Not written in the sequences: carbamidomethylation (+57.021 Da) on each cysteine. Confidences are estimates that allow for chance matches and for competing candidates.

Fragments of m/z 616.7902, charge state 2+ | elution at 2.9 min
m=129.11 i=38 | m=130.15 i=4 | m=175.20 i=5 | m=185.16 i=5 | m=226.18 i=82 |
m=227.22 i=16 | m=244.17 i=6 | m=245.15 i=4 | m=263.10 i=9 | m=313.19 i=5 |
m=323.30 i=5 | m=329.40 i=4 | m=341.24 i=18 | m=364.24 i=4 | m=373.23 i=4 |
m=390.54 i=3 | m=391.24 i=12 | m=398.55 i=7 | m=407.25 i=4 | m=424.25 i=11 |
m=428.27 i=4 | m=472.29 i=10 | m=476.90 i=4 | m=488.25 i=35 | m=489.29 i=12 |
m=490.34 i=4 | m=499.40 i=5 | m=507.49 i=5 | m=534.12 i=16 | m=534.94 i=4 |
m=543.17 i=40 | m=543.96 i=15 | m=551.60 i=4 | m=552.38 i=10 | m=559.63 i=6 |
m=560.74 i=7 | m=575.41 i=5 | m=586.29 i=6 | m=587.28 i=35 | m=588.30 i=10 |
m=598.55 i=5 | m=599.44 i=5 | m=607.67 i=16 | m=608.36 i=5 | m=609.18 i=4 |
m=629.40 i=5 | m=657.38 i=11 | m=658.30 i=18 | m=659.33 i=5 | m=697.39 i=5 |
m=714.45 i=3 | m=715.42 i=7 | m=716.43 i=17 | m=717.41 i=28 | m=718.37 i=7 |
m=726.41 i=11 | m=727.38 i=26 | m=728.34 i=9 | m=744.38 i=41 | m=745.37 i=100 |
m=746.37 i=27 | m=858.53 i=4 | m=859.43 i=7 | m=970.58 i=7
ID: SRVEN[Deamidated]ASPKDE (fairly confident)
Theoretical neutral mass: 1231.5681 Da; Bonds covered: 8 of 10; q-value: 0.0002; From protein: Integration host factor subunit alpha (ihfA, P0A6X9); Organism: Escherichia coli; Observed mass: 1231.566 Da; Order not shown by the fragments: S1-R2, V3-E4
Fragment assignments:
226.18 b2-H2O
244.17 b2
263.10 y2
391.24 y3
472.29 b4
488.25 y4
489.29 y4 13C
543.17 b10++
575.41 y5
587.28 b5
588.30 b5 13C
607.67 parent-H2O++
658.30 b6
659.33 b6 13C
717.41 a7
727.38 b7-H2O
745.37 b7
746.37 b7 13C
970.58 b9

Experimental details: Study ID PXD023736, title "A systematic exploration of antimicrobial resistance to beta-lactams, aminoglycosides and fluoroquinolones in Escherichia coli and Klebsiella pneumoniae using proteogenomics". Taxonomy: Escherichia coli. Conditions of this sample: material: cell pellet; medium: Mueller-Hinton II broth; time: overnight culture. Protein digestion was performed with trypsin. How were the spectra acquired? On Orbitrap Fusion Lumos, using HCD. Fragments were measured at unit resolution, so match them within 0.5 m/z.